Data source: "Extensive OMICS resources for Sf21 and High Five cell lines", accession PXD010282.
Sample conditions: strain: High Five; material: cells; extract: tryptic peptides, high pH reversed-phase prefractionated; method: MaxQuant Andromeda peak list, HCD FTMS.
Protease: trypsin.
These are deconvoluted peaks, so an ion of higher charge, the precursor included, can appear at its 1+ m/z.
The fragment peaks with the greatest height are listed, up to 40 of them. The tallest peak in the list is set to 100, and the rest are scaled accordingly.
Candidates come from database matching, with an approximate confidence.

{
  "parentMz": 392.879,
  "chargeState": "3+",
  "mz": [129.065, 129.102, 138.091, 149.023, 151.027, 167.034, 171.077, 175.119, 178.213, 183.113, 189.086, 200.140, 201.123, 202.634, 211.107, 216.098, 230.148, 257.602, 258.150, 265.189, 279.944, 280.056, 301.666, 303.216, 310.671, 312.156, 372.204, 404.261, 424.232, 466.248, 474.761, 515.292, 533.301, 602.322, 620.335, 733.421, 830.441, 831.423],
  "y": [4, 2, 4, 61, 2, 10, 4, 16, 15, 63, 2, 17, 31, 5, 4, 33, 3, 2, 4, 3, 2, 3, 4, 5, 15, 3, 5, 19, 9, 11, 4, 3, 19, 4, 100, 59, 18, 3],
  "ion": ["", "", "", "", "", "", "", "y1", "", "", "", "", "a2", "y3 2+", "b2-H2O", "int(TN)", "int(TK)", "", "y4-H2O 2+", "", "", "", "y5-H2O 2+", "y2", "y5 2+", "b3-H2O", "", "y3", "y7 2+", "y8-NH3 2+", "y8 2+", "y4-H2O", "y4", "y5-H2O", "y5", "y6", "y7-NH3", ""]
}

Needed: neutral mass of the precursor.
1175.615 Da, where the mass equals 3 times (m/z − 1.00728).

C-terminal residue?
Arginine, written R.

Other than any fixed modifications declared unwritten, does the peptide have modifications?
No, there is none to report.

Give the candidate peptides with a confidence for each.
EVTNLSETKR
Certainty: near certain, 99%

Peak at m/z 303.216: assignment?
It is y2 at m/z 303.216: the last 2 residues (KR), charge 1+.

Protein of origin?
Deoxyuridine 5'-triphosphate nucleotidohydrolase (LOC113499695, A0A7E5W6C9, Trichoplusia ni), residues 125 to 134.

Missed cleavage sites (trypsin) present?
Missed sites: 1, after K9.

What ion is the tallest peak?
The annotation at m/z 620.335 is y5, which stands for the last 5 residues (SETKR), charge 1+.